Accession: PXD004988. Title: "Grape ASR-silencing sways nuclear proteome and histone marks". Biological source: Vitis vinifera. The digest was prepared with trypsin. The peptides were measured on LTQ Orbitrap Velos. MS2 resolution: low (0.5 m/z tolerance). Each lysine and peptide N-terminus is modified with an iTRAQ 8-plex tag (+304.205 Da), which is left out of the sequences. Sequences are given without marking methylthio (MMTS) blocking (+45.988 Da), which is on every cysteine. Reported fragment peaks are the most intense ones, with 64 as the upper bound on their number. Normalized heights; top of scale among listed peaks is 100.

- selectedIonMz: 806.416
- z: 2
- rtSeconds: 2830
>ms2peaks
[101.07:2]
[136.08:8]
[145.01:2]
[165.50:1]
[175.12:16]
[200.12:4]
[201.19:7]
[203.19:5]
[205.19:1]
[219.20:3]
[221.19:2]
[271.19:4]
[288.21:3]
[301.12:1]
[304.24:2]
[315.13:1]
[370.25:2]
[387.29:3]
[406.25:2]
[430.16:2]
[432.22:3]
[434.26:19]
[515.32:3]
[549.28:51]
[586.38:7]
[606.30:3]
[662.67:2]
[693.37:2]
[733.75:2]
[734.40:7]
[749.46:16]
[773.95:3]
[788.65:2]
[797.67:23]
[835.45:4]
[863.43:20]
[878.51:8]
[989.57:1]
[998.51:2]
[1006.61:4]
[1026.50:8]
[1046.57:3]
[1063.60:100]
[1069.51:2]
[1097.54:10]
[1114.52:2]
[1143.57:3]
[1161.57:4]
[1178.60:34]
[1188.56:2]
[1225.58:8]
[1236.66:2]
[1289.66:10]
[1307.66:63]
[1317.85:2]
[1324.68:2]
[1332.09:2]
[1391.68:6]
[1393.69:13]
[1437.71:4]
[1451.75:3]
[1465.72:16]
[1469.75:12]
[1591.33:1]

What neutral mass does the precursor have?
1610.817 Da, found by subtracting 1.00728 from the m/z and multiplying the difference by 2.

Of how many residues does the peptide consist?
It contains 11 residues.

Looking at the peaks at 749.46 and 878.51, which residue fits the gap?
The observed gap, 129.05, agrees with the residue mass of glutamate (E), 129.04.

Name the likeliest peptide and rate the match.
EDGQEYAQVLR
P(correct): 99%
Other contenders: none in contention

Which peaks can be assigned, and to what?
y(9) (1063.60), b(9)-17 (1307.66), b(2) (549.28), y(10) (1178.60), parent-18(2+) (797.67), b(5) (863.43), b(1) (434.26), y(6) (749.46), y(1) (175.12), b(7) (1097.54), b(6) (1026.50), b(8) (1225.58), y(7) (878.51), imm(Y) (136.08), b(4) (734.40), y(5) (586.38), y(8) (1006.61), y(2)-17 (271.19), b(10) (1437.71), a(5) (835.45), y(10)-17 (1161.57), y(4) (515.32), y(3) (387.29), y(2) (288.21), y(9)-17 (1046.57), b(3) (606.30), b(9) (1324.68), a(6) (998.51), a(1) (406.25), y(3)-17 (370.25), y(8)-17 (989.57)

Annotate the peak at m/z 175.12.
That's y(1) at m/z 175.12, in other words the last residue (R), charge 1+.

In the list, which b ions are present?
b1, b2, b3, b4, b5, b6, b7, b8, b9 and b10.